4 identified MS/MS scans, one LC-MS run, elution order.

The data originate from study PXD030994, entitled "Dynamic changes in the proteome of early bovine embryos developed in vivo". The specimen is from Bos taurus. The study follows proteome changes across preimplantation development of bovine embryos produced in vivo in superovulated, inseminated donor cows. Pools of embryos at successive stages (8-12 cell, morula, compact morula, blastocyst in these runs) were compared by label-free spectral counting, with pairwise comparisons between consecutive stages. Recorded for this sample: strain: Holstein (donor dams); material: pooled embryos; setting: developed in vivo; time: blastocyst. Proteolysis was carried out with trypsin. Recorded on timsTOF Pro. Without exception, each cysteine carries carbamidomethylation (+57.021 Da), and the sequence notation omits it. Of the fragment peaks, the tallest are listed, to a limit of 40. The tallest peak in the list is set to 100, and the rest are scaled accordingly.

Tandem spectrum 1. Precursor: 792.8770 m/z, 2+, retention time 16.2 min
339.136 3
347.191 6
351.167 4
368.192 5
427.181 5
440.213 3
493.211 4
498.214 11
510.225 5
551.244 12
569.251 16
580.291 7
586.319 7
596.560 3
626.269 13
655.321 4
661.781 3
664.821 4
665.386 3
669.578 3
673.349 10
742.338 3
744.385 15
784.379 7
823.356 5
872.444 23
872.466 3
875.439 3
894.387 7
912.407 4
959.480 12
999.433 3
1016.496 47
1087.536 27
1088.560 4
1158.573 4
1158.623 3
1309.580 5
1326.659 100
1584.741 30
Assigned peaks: 347.191 = y3; 368.192 = int(PAAAG); 427.181 = b4; 440.213 = int(PAAAE); 498.214 = b5; 551.244 = b6-18; 569.251 = b6; 586.319 = y6; 626.269 = b7; 655.321 = y16-17^2+; 673.349 = y7; 744.385 = y8; 823.356 = b10-18; 872.444 = y10; 894.387 = b11-18; 912.407 = b11; 959.480 = y11; 999.433 = b12; 1016.496 = y12; 1087.536 = y13; 1158.573 = y14; 1309.580 = b16; 1326.659 = y16; 1584.741 = p
Interpretation: EEPAAAGSGAASPAAAEK [99%]

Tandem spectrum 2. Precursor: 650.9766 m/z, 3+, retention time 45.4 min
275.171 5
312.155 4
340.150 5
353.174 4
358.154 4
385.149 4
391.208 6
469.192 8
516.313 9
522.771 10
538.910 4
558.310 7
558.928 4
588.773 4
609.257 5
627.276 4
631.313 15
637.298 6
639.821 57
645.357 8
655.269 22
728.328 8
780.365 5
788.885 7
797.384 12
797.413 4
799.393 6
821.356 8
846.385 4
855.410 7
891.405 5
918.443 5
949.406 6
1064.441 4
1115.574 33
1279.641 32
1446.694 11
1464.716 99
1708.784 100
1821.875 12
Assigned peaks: 275.171 = y2; 340.150 = b3-18; 391.208 = int(YAR); 469.192 = b4-18; 516.313 = y4; 522.771 = y8^2+; 631.313 = y10-17^2+; 639.821 = y10^2+; 645.357 = y5; 655.269 = b5-18; 797.384 = y12^2+; 846.385 = y13-17^2+; 1115.574 = y9; 1446.694 = y11-18; 1464.716 = y11; 1708.784 = y13; 1821.875 = y14
Interpretation: ELDEWYARQDEQLQK [99%]

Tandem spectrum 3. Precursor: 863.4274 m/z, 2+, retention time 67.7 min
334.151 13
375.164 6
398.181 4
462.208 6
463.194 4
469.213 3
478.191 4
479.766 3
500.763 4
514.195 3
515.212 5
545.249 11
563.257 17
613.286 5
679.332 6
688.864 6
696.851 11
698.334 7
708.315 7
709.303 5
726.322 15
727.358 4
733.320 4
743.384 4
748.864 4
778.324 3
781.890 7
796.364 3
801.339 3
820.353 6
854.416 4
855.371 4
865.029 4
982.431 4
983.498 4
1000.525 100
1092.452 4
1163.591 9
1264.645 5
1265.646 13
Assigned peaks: 334.151 = b2; 462.208 = b3; 500.763 = y9^2+; 545.249 = b4-18; 563.257 = b4; 696.851 = y12^2+; 708.315 = b5-18; 709.303 = b5-17; 726.322 = b5; 854.416 = p-18^2+; 983.498 = y9-17; 1000.525 = y9; 1092.452 = b9-18; 1163.591 = y10; 1264.645 = y11
Interpretation: FWQTYPSAEEVLQK [90%]

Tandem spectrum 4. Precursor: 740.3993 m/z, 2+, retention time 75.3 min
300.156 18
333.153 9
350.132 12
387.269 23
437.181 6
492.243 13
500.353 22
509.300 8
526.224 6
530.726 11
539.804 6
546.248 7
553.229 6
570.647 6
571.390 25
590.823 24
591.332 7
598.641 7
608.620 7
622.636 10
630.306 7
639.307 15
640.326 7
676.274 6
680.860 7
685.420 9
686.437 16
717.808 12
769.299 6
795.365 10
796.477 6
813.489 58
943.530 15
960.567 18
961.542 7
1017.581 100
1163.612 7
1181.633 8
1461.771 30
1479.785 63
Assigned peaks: 300.156 = b3; 333.153 = int(GFQ); 350.132 = int(GEY); 387.269 = y3; 500.353 = y4; 509.300 = y9^2+; 571.390 = y5; 590.823 = y10^2+; 795.365 = b7; 796.477 = y7-17; 813.489 = y7; 943.530 = y8-17; 960.567 = y8; 1017.581 = y9; 1163.612 = y10-17; 1479.785 = p
Interpretation: LGEYGFQNALIVR [99%]